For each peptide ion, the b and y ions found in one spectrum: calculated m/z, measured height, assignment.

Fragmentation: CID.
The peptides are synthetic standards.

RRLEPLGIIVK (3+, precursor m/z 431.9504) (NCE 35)
147.1128	9 [y1]
157.1084	1 [b2^2]
213.6504	2 [b3^2]
246.1812	7 [y2]
265.1891	1 [y5^2]
278.1717	34 [b4^2]
313.2095	1 [b2]
326.6981	1 [b5^2]
359.2653	2 [y3]
370.2574	2 [y7^2]
383.2401	2 [b6^2]
411.7509	6 [b7^2]
426.2935	2 [b3]
468.2929	53 [b8^2]
472.3493	1 [y4]
491.3208	1 [y9^2]
524.8349	100 [b9^2]
529.3708	3 [y5]
555.3362	2 [b4]
569.3713	1 [y10^2]
574.3691	62 [b10^2]
642.4549	1 [y6]
652.3889	1 [b5]
739.5076	11 [y7]
822.4944	1 [b7]
868.5502	1 [y8]
935.5785	1 [b8]
981.6343	1 [y9]
1048.6626	1 [b9]

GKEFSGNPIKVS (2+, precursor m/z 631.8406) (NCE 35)
186.1237	3 [b2]
205.1183	3 [y2]
315.1663	5 [b3]
329.2001	1 [y6^2]
333.2133	10 [y3]
401.2269	1 [y8^2]
409.1956	2 [b8^2]
446.2973	1 [y4]
462.2347	6 [b4]
465.7376	1 [b9^2]
474.7611	1 [y9^2]
529.7851	6 [b10^2]
539.2824	1 [y10^2]
543.3501	16 [y5]
549.2667	5 [b5]
579.3193	100 [b11^2]
603.3299	1 [y11^2]
606.2882	2 [b6]
657.3930	2 [y6]
714.4145	6 [y7]
720.3311	13 [b7]
801.4465	12 [y8]
817.3839	2 [b8]
930.4680	56 [b9]
948.5149	15 [y9]
1058.5629	19 [b10]
1077.5575	16 [y10]
1157.6313	1 [b11]

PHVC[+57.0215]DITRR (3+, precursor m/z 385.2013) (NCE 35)
166.1137	8 [y2^2]
175.1190	5 [y1]
235.1190	44 [b2]
247.6126	1 [b4^2]
273.1795	100 [y4^2]
330.6930	2 [y5^2]
331.2201	1 [y2]
334.1874	3 [b3]
410.7083	17 [y6^2]
432.2677	3 [y3]
460.2426	3 [y7^2]
490.2426	3 [b8^2]
494.2180	1 [b4]
528.7720	57 [y8^2]
545.3518	1 [y4]
609.2449	22 [b5]
660.3787	1 [y5]
722.3290	1 [b6]
820.4094	1 [y6]
823.3767	1 [b7]

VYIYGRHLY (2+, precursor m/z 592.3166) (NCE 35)
182.0812	4 [y1]
263.1390	34 [b2]
295.1652	8 [y2]
323.1770	1 [y5^2]
376.2231	12 [b3]
404.7086	8 [y6^2]
432.2242	3 [y3]
445.2376	36 [b7^2]
461.2507	55 [y7^2]
501.7796	100 [b8^2]
539.2864	2 [b4]
542.7823	20 [y8^2]
588.3253	1 [y4]
596.3079	1 [b5]
645.3467	37 [y5]
752.4090	6 [b6]
808.4100	68 [y6]
889.4679	29 [b7]
921.4941	42 [y7]
1002.5519	7 [b8]
1084.5575	2 [y8]

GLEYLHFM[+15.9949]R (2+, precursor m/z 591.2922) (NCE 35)
171.1128	4 [b2]
175.1190	3 [y1]
300.1554	14 [b3]
303.6445	10 [y4^2]
322.1544	11 [y2]
357.1845	4 [b6^2]
360.1865	7 [y5^2]
430.7187	2 [b7^2]
441.7182	34 [y6^2]
463.2187	17 [b4]
469.2228	49 [y3]
504.2364	5 [b8^2]
506.2395	44 [y7^2]
562.7815	11 [y8^2]
576.3028	30 [b5]
606.2817	100 [y4]
713.3617	37 [b6]
719.3657	52 [y5]
860.4301	17 [b7]
882.4291	33 [y6]
1007.4655	8 [b8]
1011.4717	15 [y7]
1124.5558	1 [y8]

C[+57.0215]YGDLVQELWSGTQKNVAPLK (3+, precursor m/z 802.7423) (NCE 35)
260.1969	1 [y2]
264.1812	1 [y5^2]
324.1013	4 [b2]
357.2496	5 [y3]
381.1227	2 [b3]
385.2502	1 [y7^2]
428.2867	2 [y4]
449.2794	1 [y8^2]
496.1497	4 [b4]
499.8033	1 [y9^2]
527.3552	1 [y5]
528.3140	1 [y10^2]
571.8300	3 [y11^2]
609.2337	4 [b5]
641.3981	2 [y6]
664.8697	4 [y12^2]
708.3021	4 [b6]
721.4117	7 [y13^2]
769.4930	3 [y7]
785.9330	11 [y14^2]
836.3607	1 [b7]
849.9623	25 [y15^2]
883.4143	1 [b15^2]
897.5516	1 [y8]
940.4358	1 [b16^2]
965.4033	1 [b8]
989.9700	1 [b17^2]
998.5993	1 [y9]
1013.5520	12 [y18^2]
1025.4885	2 [b18^2]
1042.0627	100 [y19^2]
1055.6207	1 [y10]
1074.0149	1 [b19^2]
1078.4874	2 [b9]
1142.6528	2 [y11]
1264.5667	1 [b10]
1328.7321	1 [y12]
1351.5988	1 [b11]
1441.8162	1 [y13]
1509.6678	1 [b13]
1570.8588	1 [y14]
1637.7264	1 [b14]

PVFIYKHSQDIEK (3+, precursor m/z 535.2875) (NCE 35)
195.1234	1 [y3^2]
197.1284	6 [b2]
276.1554	2 [y2]
344.1969	3 [b3]
360.1821	1 [y6^2]
389.2395	6 [y3]
428.7116	13 [y7^2]
443.2527	2 [b7^2]
457.2809	2 [b4]
486.7687	2 [b8^2]
492.7591	2 [y8^2]
504.2664	2 [y4]
574.2908	7 [y9^2]
608.3115	6 [b10^2]
620.3442	2 [b5]
630.8328	10 [y10^2]
632.3250	3 [y5]
664.8535	1 [b11^2]
704.3670	100 [y11^2]
719.3570	4 [y6]
729.3748	6 [b12^2]
748.4392	2 [b6]
753.9012	14 [y12^2]
856.4159	5 [y7]
885.4981	1 [b7]
972.5302	1 [b8]
984.5109	1 [y8]
1100.5887	1 [b9]
1147.5742	1 [y9]
1215.6157	1 [b10]
1260.6583	1 [y10]

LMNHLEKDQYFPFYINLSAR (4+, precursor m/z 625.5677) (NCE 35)
175.1190	1 [y1]
223.6397	1 [y4^2]
245.1318	1 [b2]
246.1561	4 [y2]
280.6612	6 [y5^2]
289.4900	1 [b7^3]
305.1625	1 [b5^2]
333.1881	42 [y3]
337.2032	11 [y6^2]
359.1747	1 [b3]
370.5185	1 [b9^3]
418.7349	7 [y7^2]
433.7313	1 [b7^2]
446.2722	25 [y4]
473.8957	3 [b11^3]
491.2448	1 [b8^2]
492.2691	1 [y8^2]
496.2337	1 [b4]
506.2466	16 [b12^3]
540.7955	3 [y9^2]
555.2694	10 [b13^3]
555.2740	10 [b9^2]
560.3151	73 [y5]
587.9702	2 [y14^3]
609.6238	40 [b14^3]
614.3297	2 [y10^2]
630.9843	1 [y15^3]
636.8057	2 [b10^2]
668.6790	1 [y16^3]
673.3992	14 [y6]
685.3329	24 [b16^3]
695.8613	1 [y11^2]
710.3399	7 [b11^2]
714.3654	2 [y17^3]
723.0275	12 [b17^3]
738.3604	2 [b6]
752.0382	9 [b18^3]
752.3796	9 [y18^3]
758.8663	7 [b12^2]
759.8906	3 [y12^2]
775.7173	1 [b19^3]
817.4041	1 [y13^2]
832.4005	100 [b13^2]
836.4625	5 [y7]
866.4553	1 [b7]
881.4516	1 [y14^2]
945.9729	1 [y15^2]
981.4822	1 [b8]
983.5309	1 [y8]
1002.5149	1 [y16^2]
1071.0443	1 [y17^2]
1080.5836	1 [y9]
1084.0377	1 [b17^2]
1127.5537	1 [b18^2]
1128.0658	1 [y18^2]
1163.0723	1 [b19^2]
1227.6521	1 [y10]
1272.6041	1 [b10]
1390.7155	1 [y11]
1419.6726	1 [b11]

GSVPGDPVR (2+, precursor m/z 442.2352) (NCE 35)
145.0608	4 [b2]
175.1190	3 [y1]
244.1292	11 [b3]
272.1479	1 [y5^2]
274.1874	3 [y2]
320.6743	100 [y6^2]
370.2085	14 [y7^2]
371.2401	6 [y3]
398.2034	4 [b5]
486.2671	1 [y4]
513.2303	3 [b6]
543.2885	3 [y5]
610.2831	5 [b7]
640.3413	96 [y6]
709.3515	1 [b8]
739.4097	5 [y7]

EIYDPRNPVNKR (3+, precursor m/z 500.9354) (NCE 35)
152.1106	1 [y2^2]
175.1190	1 [y1]
209.1321	1 [y3^2]
243.1339	1 [b2]
258.6663	1 [y4^2]
303.2139	1 [y2]
307.1927	3 [y5^2]
364.2141	1 [y6^2]
387.6927	1 [b6^2]
406.1973	1 [b3]
417.2568	7 [y3]
442.2647	1 [y7^2]
490.7910	100 [y8^2]
516.3253	1 [y4]
521.2242	4 [b4]
548.3045	7 [y9^2]
613.3780	1 [y5]
618.2770	1 [b5]
629.8362	19 [y10^2]
663.8437	1 [b11^2]
686.3782	1 [y11^2]
727.4210	1 [y6]
774.3781	1 [b6]
888.4210	1 [b7]
1084.5422	1 [b9]
1198.5851	1 [b10]

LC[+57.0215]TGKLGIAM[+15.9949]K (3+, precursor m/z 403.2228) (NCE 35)
147.1128	1 [y1]
183.0963	1 [y3^2]
239.6383	1 [y4^2]
268.1490	1 [y5^2]
274.1220	13 [b2]
280.6467	1 [b5^2]
294.1482	1 [y2]
324.6911	2 [y6^2]
337.1887	1 [b6^2]
365.1853	3 [y3]
365.6995	4 [b7^2]
375.1697	2 [b3]
388.7386	2 [y7^2]
417.2493	6 [y8^2]
422.2415	1 [b8^2]
432.1911	1 [b4]
457.7600	1 [b9^2]
467.7731	100 [y9^2]
478.2694	2 [y4]
531.2777	1 [b10^2]
535.2908	5 [y5]
547.7885	35 [y10^2]
560.2861	2 [b5]
648.3749	2 [y6]
673.3702	1 [b6]
730.3916	1 [b7]
776.4698	1 [y7]
833.4913	1 [y8]
843.4757	1 [b8]
914.5128	1 [b9]